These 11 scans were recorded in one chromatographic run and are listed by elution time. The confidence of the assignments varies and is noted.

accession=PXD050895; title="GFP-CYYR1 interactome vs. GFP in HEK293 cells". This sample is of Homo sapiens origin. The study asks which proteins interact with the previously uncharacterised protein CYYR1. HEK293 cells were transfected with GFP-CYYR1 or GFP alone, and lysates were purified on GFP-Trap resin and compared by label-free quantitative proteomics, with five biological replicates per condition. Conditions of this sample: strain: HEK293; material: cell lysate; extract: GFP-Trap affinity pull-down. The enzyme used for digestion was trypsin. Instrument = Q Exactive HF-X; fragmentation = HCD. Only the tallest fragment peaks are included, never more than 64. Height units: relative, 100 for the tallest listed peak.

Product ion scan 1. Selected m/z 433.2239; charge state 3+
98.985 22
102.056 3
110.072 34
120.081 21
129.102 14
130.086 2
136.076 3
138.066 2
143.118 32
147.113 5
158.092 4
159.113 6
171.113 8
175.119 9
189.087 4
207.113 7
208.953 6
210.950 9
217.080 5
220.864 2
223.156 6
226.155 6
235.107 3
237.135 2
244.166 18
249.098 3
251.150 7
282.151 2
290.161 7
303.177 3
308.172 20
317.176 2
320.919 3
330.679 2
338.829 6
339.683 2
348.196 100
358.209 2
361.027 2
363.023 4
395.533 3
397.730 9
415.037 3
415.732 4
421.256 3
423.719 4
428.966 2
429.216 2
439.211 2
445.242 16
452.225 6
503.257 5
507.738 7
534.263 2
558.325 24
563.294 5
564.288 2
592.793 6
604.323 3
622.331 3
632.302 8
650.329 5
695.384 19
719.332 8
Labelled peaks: 175.119 y1+ +R, 317.176 y5++, 439.211 y7++ +ED, 507.738 y8++ +H, 338.829 y8+++, 564.288 y9++ +I, 592.793 y10++ +G, 395.533 y10+++, 171.113 b2+ +LG, 421.256 b4+ +IH, 158.092 y1-NH3+, 308.172 y5-H2O++, 143.118 a2+, 102.056 imm. E, 110.072 imm. H
Plausible peptides:
  LGIHEDSTNRR - 0.75

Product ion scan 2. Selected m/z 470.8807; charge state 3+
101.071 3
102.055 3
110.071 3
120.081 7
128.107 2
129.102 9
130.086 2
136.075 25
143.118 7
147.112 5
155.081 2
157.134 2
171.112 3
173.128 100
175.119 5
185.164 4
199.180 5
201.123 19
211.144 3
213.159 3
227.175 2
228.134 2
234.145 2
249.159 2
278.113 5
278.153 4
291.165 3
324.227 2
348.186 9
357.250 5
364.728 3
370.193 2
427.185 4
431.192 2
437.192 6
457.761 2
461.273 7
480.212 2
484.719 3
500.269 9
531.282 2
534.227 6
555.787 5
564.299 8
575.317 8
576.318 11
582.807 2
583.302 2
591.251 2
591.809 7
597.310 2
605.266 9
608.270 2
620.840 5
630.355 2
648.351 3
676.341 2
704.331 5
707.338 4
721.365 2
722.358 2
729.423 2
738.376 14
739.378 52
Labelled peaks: no ion series assigned
Plausible peptides: no confident match
A peptide near this m/z would explain some peaks: SLYNLGGSK, charge 2, m/z 469.75; its peaks: 147.112 y1+, 201.123 b2+, 234.145 y2+, 291.165 y3+, 348.186 y4+, 461.273 y5+, 575.317 y6+, 738.376 y7+

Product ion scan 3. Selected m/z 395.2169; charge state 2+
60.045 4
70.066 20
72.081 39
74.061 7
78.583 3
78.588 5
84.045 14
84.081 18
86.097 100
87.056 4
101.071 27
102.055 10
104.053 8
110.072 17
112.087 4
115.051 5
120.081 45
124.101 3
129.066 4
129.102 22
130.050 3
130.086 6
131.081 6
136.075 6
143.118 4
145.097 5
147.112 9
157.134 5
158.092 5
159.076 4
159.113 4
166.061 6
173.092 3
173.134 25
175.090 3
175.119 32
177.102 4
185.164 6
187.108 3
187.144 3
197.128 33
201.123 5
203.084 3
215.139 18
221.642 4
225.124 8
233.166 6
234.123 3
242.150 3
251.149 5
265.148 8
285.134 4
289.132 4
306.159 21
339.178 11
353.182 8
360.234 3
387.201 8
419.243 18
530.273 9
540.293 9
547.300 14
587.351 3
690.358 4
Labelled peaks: no ion series assigned
Plausible peptides: unassigned

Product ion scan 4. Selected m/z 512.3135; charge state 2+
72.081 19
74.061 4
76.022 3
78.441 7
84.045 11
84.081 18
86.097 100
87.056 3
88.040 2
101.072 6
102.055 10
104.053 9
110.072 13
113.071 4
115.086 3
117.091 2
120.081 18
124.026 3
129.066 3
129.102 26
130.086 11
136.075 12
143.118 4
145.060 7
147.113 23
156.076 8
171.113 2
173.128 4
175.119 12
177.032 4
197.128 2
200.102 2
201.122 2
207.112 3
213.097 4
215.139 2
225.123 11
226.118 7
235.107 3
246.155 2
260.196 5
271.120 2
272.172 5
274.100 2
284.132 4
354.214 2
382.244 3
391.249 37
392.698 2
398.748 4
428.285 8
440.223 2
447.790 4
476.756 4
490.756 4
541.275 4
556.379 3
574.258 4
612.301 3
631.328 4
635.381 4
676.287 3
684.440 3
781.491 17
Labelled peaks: no ion series assigned
Plausible peptides: unidentified

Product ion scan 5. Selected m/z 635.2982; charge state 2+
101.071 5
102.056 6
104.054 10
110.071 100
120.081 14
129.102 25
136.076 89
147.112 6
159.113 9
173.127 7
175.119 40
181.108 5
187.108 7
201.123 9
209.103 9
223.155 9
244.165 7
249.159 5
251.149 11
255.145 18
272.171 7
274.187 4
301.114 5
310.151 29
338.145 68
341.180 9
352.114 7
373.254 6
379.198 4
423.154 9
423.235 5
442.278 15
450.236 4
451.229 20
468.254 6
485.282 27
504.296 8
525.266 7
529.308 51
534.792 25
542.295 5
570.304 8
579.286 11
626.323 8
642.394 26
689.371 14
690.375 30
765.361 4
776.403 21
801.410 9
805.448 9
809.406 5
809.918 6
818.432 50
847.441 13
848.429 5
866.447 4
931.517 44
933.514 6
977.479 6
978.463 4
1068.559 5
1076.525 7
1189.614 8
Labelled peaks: no ion series assigned
Plausible peptides: unassigned

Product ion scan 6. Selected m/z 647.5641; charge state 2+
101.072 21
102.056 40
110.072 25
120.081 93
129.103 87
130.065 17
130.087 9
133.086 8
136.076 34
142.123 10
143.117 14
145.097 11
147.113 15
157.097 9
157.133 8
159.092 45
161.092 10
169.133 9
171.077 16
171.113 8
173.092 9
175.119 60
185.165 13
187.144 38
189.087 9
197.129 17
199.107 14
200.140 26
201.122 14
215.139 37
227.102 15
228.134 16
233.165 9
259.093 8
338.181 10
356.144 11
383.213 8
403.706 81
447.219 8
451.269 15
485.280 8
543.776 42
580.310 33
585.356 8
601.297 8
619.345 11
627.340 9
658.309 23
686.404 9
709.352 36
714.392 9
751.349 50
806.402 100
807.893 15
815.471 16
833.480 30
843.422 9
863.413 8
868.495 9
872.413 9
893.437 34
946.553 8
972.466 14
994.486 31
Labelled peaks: no ion series assigned
Plausible peptides: unassigned
A peptide near this m/z would explain some peaks: ITLKETFLTSPEELYR, charge 3, m/z 647.35; its peaks: 175.119 y1+, 215.139 b2+, 338.181 y2+, 451.269 y3+, 580.310 y4+, 585.356 b5+, 686.404 b6+, 709.352 y5+, 806.402 y6+, 833.480 b7+, 893.437 y7+, 994.486 y8+

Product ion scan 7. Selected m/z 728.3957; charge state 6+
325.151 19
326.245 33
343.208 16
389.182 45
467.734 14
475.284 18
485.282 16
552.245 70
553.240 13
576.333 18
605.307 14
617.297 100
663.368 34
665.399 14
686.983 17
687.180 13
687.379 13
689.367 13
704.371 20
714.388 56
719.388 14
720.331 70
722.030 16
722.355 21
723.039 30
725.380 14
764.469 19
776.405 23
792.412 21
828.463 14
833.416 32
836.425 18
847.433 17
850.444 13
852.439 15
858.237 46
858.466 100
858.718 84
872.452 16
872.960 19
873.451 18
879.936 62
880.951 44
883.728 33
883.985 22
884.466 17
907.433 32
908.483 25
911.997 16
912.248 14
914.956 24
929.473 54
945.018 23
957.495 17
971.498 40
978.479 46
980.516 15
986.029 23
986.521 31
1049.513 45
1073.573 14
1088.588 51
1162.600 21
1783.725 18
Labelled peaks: no ion series assigned
Plausible peptides: unassigned

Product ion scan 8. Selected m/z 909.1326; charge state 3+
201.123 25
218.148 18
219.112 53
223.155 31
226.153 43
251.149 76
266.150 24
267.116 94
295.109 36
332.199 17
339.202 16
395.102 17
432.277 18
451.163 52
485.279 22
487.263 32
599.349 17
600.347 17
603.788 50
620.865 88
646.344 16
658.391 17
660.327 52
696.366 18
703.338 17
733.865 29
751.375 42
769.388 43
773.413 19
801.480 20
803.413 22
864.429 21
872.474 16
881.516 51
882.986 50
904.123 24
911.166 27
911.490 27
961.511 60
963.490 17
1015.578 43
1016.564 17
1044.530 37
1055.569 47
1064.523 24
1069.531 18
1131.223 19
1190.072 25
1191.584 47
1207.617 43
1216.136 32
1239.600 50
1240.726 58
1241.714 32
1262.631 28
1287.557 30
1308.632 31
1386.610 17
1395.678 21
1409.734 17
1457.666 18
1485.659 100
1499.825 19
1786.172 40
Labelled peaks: no ion series assigned
Plausible peptides: none found
A peptide near this m/z would explain some peaks: HVEVSQAPLPPAPAYLSSPLALPSQR, charge 3, m/z 909.16; its peaks: 487.263 y4+, 600.347 y5+, 751.375 b7+, 881.516 y8+, 961.511 b9+, 1499.825 y14+

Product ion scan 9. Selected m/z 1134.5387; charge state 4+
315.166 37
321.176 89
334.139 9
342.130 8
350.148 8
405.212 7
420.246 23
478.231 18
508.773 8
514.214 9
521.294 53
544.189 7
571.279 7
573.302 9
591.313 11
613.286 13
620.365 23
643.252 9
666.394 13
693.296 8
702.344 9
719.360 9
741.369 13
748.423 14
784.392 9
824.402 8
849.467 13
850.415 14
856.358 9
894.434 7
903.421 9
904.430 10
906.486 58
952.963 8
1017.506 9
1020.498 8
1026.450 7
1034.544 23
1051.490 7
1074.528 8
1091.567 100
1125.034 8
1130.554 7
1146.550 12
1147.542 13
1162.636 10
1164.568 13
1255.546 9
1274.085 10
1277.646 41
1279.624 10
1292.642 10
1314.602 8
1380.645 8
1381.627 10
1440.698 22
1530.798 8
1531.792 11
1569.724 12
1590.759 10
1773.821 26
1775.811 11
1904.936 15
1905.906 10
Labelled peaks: no ion series assigned
Plausible peptides: not identified

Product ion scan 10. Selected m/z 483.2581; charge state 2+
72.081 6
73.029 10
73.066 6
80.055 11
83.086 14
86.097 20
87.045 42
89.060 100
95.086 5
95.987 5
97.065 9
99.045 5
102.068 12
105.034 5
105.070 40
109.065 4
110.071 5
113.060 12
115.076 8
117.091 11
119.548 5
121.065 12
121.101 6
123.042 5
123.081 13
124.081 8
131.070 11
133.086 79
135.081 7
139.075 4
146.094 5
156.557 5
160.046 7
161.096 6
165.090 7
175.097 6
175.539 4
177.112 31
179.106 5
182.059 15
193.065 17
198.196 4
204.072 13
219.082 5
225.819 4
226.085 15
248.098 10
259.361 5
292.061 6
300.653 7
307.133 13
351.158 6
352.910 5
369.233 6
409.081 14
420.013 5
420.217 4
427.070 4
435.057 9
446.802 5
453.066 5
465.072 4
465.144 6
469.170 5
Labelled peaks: no ion series assigned
Plausible peptides: unknown

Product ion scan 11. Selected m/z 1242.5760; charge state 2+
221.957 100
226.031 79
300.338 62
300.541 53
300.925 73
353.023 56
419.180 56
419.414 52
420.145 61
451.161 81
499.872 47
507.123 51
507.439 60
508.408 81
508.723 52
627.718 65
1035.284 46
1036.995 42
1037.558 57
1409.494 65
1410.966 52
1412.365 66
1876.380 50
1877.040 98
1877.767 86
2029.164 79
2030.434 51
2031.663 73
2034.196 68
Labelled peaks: no ion series assigned
Plausible peptides: unassigned